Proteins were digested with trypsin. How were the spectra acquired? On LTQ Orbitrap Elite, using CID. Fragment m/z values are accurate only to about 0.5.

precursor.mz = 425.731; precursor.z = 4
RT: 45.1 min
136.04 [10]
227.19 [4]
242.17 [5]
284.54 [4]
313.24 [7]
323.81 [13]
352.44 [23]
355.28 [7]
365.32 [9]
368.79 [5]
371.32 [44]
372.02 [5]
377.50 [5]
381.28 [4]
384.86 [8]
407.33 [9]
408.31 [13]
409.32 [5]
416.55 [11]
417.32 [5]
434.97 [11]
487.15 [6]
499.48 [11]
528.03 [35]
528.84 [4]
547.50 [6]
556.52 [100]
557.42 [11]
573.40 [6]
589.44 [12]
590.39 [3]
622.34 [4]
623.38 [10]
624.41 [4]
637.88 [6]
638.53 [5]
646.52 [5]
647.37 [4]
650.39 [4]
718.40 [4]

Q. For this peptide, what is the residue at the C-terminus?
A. That is lysine (K).

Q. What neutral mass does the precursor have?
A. 1698.895 Da, where the mass equals 4 times (m/z − 1.00728).

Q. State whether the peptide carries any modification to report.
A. None to report.

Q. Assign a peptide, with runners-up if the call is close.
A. LQIAYGGEDLEHVKK
Confidence: confident, 99%

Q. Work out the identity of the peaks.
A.
m/z 136.04: Y immonium
m/z 242.17: b2
m/z 323.81: b6++
m/z 352.44: b7++ or y9+++
m/z 355.28: b3
m/z 371.32: y10+++
m/z 416.55: b8++
m/z 434.97: y7++
m/z 499.48: y8++
m/z 528.03: y9++
m/z 556.52: y10++
m/z 589.44: b5
m/z 590.39: b5 isotope
m/z 622.34: y5-H2O
m/z 623.38: y5-NH3
m/z 624.41: y5-NH3 isotope
m/z 637.88: y11++
m/z 646.52: b6

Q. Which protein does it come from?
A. Uncharacterized protein (BN1095_340104, A0A031WFX4), residues 116 to 130.

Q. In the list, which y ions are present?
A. y7, y8, y9, y10 and y11.

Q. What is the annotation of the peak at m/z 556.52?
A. The annotation at m/z 556.52 is y10++, which stands for the last 10 residues (GGEDLEHVKK), charge 2+.